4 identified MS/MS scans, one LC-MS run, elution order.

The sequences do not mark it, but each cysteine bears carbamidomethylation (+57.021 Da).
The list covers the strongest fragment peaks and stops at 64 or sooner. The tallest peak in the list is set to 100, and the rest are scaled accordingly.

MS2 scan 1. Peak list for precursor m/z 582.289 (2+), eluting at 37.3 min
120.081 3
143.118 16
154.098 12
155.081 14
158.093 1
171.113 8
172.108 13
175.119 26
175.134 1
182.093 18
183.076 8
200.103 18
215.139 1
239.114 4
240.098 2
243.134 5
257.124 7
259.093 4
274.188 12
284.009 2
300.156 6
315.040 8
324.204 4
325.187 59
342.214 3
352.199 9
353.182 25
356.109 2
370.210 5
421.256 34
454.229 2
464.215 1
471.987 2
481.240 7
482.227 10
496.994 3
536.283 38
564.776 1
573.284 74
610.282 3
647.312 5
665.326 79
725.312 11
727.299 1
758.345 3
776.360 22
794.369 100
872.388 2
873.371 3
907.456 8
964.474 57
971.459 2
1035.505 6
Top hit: QAGLEEDFVR
Est. probability: 0.99
Marked peaks:
imm F	120.081
int. GL-CO	143.118
y1-NH3	158.093
int. GL	171.113
a2	172.108
y1	175.119
b2-H2O	182.093
b2-NH3	183.076
b2	200.103
int. LE-CO	215.139
b3-H2O	239.114
b3-NH3	240.098
int. LE	243.134
b3	257.124
int. EE	259.093
y2	274.188
int. GLE	300.156
a4	342.214
b4-H2O	352.199
b4-NH3	353.182
b4	370.210
y3	421.256
y7 2+	454.229
b5-H2O	481.240
b5-NH3	482.227
y4	536.283
precursor-H2O 2+	573.284
b6-H2O	610.282
y5-H2O	647.312
y5	665.326
b7-H2O	725.312
y6-H2O	776.360
y6	794.369
b8-NH3	873.371
y7	907.456
y8	964.474
y9	1035.505

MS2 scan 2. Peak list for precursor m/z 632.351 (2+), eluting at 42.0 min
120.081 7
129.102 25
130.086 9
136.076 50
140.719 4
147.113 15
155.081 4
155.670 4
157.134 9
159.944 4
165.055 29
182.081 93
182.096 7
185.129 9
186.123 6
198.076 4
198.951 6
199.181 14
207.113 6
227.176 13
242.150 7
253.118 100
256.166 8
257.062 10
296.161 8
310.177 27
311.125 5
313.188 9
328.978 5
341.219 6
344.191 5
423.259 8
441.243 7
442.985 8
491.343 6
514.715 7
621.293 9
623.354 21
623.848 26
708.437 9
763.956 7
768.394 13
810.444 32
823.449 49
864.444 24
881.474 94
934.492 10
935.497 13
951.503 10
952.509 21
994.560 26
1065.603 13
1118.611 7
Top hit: QALQDTLALYK
Est. probability: 0.85
Marked peaks:
y1-H2O	129.102
y1-NH3	130.086
imm Y	136.076
y1	147.113
b2-H2O	182.096
b3-NH3	296.161
y2	310.177
b3	313.188
y3	423.259
b4	441.243
precursor-H2O 2+	623.354
precursor-NH3 2+	623.848
y6	708.437
y7	823.449
y8-NH3	934.492
y8	951.503
y10-NH3	1118.611

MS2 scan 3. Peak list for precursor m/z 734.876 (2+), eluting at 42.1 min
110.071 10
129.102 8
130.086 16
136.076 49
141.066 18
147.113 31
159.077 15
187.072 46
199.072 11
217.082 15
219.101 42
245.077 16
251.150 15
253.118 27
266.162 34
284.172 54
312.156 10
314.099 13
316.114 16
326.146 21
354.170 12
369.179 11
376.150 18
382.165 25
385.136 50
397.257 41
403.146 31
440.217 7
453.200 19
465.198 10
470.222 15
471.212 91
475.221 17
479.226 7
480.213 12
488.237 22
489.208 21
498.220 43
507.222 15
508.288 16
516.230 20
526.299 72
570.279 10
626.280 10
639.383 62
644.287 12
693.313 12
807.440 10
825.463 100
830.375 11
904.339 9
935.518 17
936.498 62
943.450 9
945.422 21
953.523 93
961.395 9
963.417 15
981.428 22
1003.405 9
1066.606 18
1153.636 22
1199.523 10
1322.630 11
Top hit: ADESIQWLEIHK
Est. probability: 0.99
Marked peaks:
imm H	110.071
y1-H2O	129.102
y1-NH3	130.086
y1	147.113
a2	159.077
b2	187.072
int. ES-H2O	199.072
int. ES	217.082
int. DE	245.077
int. IH	251.150
y2-H2O	266.162
y2	284.172
b3	316.114
b4-H2O	385.136
y3	397.257
b4	403.146
a5	488.237
b5-H2O	498.220
y4-H2O	508.288
b5	516.230
y4	526.299
b6-H2O	626.280
y5	639.383
b6	644.287
y6	825.463
b7	830.375
y7-H2O	935.518
y7-NH3	936.498
b8	943.450
y7	953.523
y8	1066.606
y9	1153.636
b11	1322.630

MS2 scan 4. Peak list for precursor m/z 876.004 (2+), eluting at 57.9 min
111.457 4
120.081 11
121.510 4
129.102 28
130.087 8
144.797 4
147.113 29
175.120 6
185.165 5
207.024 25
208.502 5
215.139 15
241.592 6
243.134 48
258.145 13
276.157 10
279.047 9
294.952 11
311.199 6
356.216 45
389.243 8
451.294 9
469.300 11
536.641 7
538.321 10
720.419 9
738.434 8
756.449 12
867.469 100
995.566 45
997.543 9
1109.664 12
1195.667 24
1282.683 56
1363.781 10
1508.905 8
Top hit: ELLLSSLKPFSFLEK
Est. probability: 0.99
Marked peaks:
imm F	120.081
y1-H2O	129.102
y1-NH3	130.087
y1	147.113
a2	215.139
b2	243.134
y2-H2O	258.145
y2	276.157
b3	356.216
y3	389.243
b4-H2O	451.294
b4	469.300
b5-H2O	538.321
b13 2+	738.434
b7	756.449
y7	867.469
y8	995.566
y10	1195.667
y11	1282.683

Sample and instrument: Sample origin: Homo sapiens. Protease for the digest: trypsin. MS/MS fragmentation: HCD.